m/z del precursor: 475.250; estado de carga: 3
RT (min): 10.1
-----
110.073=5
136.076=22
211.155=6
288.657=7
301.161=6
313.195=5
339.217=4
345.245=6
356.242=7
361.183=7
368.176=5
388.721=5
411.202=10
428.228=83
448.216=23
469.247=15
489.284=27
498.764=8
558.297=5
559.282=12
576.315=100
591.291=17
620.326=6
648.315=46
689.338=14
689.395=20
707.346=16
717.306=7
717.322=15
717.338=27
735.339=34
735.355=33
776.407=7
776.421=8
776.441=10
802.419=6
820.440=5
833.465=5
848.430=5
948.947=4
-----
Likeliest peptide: RVGDYGSLSGREK, confident, 99%
Chemical formula: C59H98N20O21; Calculated mass: 1422.7215 Da; Explained intensity: 76%; Bond coverage: 7 of 12; Residues whose order the peaks leave open: R1-G3, G10-K13
Explained peaks:
136.076  Y immonium
288.657  y5++
301.161  int(SGR)
313.195  b3
368.176  b7++
388.721  y7++
411.202  b4-NH3
428.228  b4
469.247  precursor-H2O+++
489.284  y4
498.764  y9++
558.297  y5-H2O
559.282  y5-NH3
576.315  y5
591.291  b5
620.326  a6
648.315  b6
689.395  y6
707.346  a7
717.338  b7-H2O
735.339  b7
776.421  y7
820.440  a8
833.465  y8
848.430  b8

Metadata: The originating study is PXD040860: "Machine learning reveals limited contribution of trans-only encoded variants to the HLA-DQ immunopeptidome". organism=Homo sapiens. Conditions of this sample: run type: fraction series; strain: IHW09031; material: HLA-homozygous B lymphoblastoid cells; medium: RPMI with 15% fetal bovine serum and sodium pyruvate; extract: HLA-DQ-bound peptides (SPVL3 antibody affinity eluate); fraction: RP-HPLC fraction 16. These are peptides measured without any protease digest. MS instrument: TripleTOF 5600.